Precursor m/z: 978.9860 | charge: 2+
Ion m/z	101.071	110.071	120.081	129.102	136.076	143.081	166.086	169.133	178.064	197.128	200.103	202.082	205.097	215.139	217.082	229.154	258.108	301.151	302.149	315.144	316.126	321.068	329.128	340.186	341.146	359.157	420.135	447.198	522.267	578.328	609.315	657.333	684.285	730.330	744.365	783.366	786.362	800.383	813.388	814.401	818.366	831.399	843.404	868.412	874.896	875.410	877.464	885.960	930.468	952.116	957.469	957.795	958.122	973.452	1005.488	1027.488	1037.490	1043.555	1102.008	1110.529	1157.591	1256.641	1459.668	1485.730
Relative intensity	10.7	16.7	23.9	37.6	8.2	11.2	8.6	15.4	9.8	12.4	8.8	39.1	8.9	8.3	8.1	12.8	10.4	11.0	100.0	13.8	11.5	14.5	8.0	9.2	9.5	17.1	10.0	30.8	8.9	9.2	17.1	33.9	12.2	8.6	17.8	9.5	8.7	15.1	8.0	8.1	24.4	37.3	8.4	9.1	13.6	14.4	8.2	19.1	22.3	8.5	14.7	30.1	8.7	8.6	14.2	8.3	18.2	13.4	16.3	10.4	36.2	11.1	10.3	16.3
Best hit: AADTLDNVNLVSSPIHSGF
How sure: secure, 99%
Formula: C85H133N23O30
Calculated monoisotopic mass: 1955.9589 Da
Mass error: -0.7 ppm
Explained intensity: 34%
Observed mass: 1955.957 Da
Order not fixed by the main ion series: D6-V8, P14-I15, H16-G18
Marked peaks:
110.07: H immonium
120.08: F immonium
143.08: b(2)
166.09: y(1)
205.10: y(2)-H2O
258.11: b(3)
341.15: b(4)-H2O
359.16: b(4)
447.20: y(4)
657.33: y(6)
684.29: b(7)-NH3
744.37: y(7)
800.38: b(8)
813.39: y(8)-H2O
831.40: y(8)
930.47: y(9)
1043.56: y(10)
1157.59: y(11)
1485.73: y(14)

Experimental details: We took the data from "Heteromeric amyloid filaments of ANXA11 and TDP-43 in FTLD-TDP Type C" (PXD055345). Material from Homo sapiens was analysed. Sample details: material: prefrontal cortex, sarkosyl-insoluble filament extract; clinical group: FTLD-TDP type C; extract: sarkosyl-insoluble, chymotrypsin digest; fraction: 4. Protein cleavage by chymotrypsin. The instrument was Q Exactive Plus, and the fragmentation method was HCD.